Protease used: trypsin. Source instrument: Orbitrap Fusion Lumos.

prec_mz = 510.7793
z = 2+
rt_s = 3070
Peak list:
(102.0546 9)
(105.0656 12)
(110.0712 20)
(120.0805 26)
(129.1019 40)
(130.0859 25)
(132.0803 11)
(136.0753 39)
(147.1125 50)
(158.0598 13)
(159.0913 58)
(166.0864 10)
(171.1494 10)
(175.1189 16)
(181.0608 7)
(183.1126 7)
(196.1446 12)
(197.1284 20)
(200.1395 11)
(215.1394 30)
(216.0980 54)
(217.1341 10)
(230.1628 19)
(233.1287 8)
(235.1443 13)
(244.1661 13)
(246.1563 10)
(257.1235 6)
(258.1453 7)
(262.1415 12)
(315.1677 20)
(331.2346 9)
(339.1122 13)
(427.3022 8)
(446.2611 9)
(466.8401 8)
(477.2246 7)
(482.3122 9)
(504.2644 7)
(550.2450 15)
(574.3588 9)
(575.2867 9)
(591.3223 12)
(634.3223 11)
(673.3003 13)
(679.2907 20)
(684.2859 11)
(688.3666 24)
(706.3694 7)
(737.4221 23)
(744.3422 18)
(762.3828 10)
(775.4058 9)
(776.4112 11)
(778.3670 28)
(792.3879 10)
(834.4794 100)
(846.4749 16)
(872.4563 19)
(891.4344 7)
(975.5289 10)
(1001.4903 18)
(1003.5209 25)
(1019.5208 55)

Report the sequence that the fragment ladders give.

The neutral mass calculated from the precursor m/z 510.7793 and charge 2+ is 1019.544 Da.

In the y series, reading runs from the C-terminus and begins at water plus a proton (19.018):
y1 147.1125: +128.0947 = K
y3 331.2346: +184.1221 = a gap (could be A + L/I, in either order)
y4 446.2611: +115.0265 = D
y5 574.3588: +128.0977 = K
y6 737.4221: +163.0633 = Y
y7 834.4794: +97.0573 = P
Spacing between the final y ion and MH+: 186.07 = W

Combined: WPYKD{184.1221}K. These steps give only the mass of each gap.

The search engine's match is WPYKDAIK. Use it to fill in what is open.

184.1221 = AI (calculated 184.121)
Whole peptide: calculated 1019.544 Da, measured 1019.544.

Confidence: 0.99
Annotated peaks:
mz,ion
129.1019,y(1)-H2O
130.0859,y(1)-NH3
136.0753,Imm-Y
147.1125,y(1)
159.0913,Imm-W
315.1677,int(KDA)
331.2346,y(3)
446.2611,y(4)
574.3588,y(5)
575.2867,int(PYKDA)
673.3003,b(5)-NH3
688.3666,int(PYKDAI)
737.4221,y(6)
744.3422,b(6)-NH3
834.4794,y(7)